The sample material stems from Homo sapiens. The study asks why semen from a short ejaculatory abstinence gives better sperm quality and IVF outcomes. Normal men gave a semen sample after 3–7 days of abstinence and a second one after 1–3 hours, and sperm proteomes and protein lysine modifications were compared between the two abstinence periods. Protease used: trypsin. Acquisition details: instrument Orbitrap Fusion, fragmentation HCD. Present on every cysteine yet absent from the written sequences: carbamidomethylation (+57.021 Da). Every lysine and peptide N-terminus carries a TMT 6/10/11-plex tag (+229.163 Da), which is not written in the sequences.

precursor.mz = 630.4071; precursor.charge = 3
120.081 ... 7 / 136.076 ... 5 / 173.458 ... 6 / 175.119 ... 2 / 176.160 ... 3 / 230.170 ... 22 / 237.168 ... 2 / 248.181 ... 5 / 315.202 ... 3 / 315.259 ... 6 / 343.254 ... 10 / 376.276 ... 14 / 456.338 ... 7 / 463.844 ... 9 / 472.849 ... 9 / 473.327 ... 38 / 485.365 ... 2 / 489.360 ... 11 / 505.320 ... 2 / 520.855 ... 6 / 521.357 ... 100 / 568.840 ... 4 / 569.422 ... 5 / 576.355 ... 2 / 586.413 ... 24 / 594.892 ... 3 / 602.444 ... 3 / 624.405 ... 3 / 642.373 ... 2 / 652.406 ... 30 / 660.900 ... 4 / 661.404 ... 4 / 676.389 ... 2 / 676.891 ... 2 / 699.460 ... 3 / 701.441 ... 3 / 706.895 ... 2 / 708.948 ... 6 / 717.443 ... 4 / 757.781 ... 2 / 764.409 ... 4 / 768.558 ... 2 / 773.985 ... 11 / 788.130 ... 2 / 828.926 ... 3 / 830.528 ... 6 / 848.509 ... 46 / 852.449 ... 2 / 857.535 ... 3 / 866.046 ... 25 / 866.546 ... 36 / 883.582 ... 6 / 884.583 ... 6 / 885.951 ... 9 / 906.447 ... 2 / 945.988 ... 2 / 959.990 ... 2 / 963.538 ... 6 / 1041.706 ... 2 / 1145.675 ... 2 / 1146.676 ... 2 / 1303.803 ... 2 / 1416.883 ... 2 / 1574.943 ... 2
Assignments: 120.081 = immonium F, 230.170 = cleaved tag, 237.168 = y2++, 315.259 = a1, 343.254 = b1, 376.276 = y1, 456.338 = b2, 463.844 = b4++, 473.327 = y2, 521.357 = b5++, 569.422 = b3, 586.413 = y3, 594.892 = b6++, 624.405 = p-H2O+++, 652.406 = b7++, 660.900 = y7++, 661.404 = y7++ M+1, 699.460 = IIKN[Deamidated] internal, 701.441 = y4, 708.948 = b8++, 717.443 = y8++, 773.985 = y9++, 848.509 = y5, 963.538 = y6, 1041.706 = b5, 1303.803 = b7, 1416.883 = b8
Best hit: IIIKN[Deamidated]FDIPK
Est. probability: 99%
PTMs: deamidation on N5; Monoisotopic mass: 1888.2006 Da; Intensity explained: 67%; Bond coverage: 9 of 9; Taxon: Homo sapiens; Measured neutral mass: 1888.199 Da